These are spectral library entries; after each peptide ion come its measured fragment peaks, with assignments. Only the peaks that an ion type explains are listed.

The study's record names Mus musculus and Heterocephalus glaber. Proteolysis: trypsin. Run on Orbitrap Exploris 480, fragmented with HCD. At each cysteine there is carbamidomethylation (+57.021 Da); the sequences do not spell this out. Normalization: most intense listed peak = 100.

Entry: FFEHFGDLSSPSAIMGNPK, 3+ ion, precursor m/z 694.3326
- [110.071:13] (imm(H))
- [120.081:49] (imm(F))
- [129.103:7] (y1-18)
- [157.098:19] (internal SP-28)
- [167.082:8] (internal SP-18)
- [185.093:29] (internal SP)
- [226.155:13] (y2-18)
- [238.119:17] (internal PSA-18)
- [244.166:56] (y2)
- [256.130:24] (internal PSA)
- [267.111:12] (internal EH)
- [267.149:17] (a2)
- [303.114:7] (internal MGN)
- [343.159:7] (internal SPSA)
- [358.208:12] (y3)
- [369.214:15] (internal PSAI)
- [398.205:14] (y4-17)
- [415.231:49] (y4)
- [440.680:9] (b7^2+)
- [457.185:13] (internal HFGD)
- [457.743:59] (y9^2+)
- [529.245:6] (y5-17)
- [533.248:11] (a4)
- [546.271:91] (y5)
- [561.245:26] (b4)
- [659.356:60] (y6)
- [680.325:11] (a5)
- [708.314:23] (b5)
- [730.392:58] (y7)
- [765.339:8] (b6)
- [817.425:100] (y8)
- [880.366:75] (b7)
- [914.473:88] (y9)
- [993.449:36] (b8)
- [1062.479:39] (b9-18)
- [1080.482:20] (b9)
- [1167.506:13] (b10)
Confidence in the match: 99%

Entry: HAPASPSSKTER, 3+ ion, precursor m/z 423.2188
- [110.072:64] (imm(H))
- [175.119:34] (y1)
- [181.109:39] (a2)
- [209.103:100] (b2)
- [405.211:24] (y3)
- [446.222:42] (y8^2+)
- [464.228:22] (b5)
- [620.339:32] (y5)
- [707.372:36] (y6)
- [804.423:59] (y7)
- [891.455:38] (y8)
- [962.490:24] (y9)
Confidence in the match: 99%

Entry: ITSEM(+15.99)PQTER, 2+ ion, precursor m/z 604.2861
- [175.118:12] (y1)
- [187.144:30] (a2)
- [215.139:13] (b2)
- [389.183:14] (y6^2+)
- [630.321:100] (y5)
- [777.359:22] (y6)
- [842.398:16] (y7-64)
- [929.429:60] (y8-64)
- [993.440:46] (y8)
- [1094.481:19] (y9)
Confidence in the match: 99%

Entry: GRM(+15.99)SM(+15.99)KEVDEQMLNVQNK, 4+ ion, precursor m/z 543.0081
- [129.103:46] (y1-18)
- [147.113:9] (y1)
- [200.140:10] (internal LN-28)
- [228.135:18] (internal LN)
- [245.077:12] (internal DE)
- [261.156:28] (y2)
- [371.203:20] (y3-18)
- [372.191:33] (y3-17)
- [389.215:28] (y3)
- [476.221:18] (b8^2+)
- [488.284:33] (y4)
- [531.238:9] (b5-64)
- [533.738:47] (b9^2+)
- [589.254:12] (b10-18^2+)
- [595.230:17] (b5)
- [598.259:40] (b10^2+)
- [602.325:100] (y5)
- [653.279:13] (b11-18^2+)
- [653.783:20] (b11-18^2+ iso1)
- [662.285:38] (b11^2+)
- [698.380:10] (y6-17)
- [715.411:53] (y6)
- [719.298:14] (b12-17^2+)
- [727.806:15] (b12^2+)
- [846.454:13] (y7)
Confidence in the match: 99%